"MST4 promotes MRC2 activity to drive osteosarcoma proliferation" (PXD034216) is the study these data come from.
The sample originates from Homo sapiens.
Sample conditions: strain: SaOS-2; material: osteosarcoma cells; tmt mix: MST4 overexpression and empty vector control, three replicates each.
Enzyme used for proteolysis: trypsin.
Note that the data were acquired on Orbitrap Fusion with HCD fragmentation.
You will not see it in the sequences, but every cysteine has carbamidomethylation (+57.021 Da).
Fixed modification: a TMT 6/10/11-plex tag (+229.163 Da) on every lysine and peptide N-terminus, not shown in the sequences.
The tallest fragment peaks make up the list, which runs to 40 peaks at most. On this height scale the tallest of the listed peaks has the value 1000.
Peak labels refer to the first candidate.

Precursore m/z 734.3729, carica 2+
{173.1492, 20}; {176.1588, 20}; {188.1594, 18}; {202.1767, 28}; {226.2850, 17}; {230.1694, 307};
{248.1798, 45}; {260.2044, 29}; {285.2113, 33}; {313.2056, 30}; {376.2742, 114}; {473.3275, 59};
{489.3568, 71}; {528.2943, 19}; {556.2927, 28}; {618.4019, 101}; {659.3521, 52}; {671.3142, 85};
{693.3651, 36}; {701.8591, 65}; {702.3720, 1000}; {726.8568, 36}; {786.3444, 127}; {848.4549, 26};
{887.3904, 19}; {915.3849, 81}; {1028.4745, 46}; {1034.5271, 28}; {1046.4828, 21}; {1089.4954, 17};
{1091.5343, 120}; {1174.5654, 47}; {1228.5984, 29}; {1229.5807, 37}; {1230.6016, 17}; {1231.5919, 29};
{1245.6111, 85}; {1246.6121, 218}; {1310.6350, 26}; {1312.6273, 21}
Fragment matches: p-CH4SO++ = 702.37 | tag ion = 230.17 | b(6)-CH4SO = 786.34 | y(8) = 1091.53 | y(1) = 376.27 | y(3) = 618.40 | b(5)-CH4SO = 671.31 | b(7)-CH4SO = 915.38 | y(2) = 489.36 | b(8)-CH4SO = 1028.47 | b(4)-CH4SO = 556.29 | y(7) = 1034.53 | y(5) = 848.45
Candidates, best first:
  M(+15.99)GGEDDELK 90%
Modified residues: oxidation on M1
Chemical formula: C55[13C]8H104N12[15N]2O23S
Theoretical neutral mass: 1466.7329 Da
Mass error: -1.1 ppm
Explained intensity: 67%
Bonds covered: 6 of 8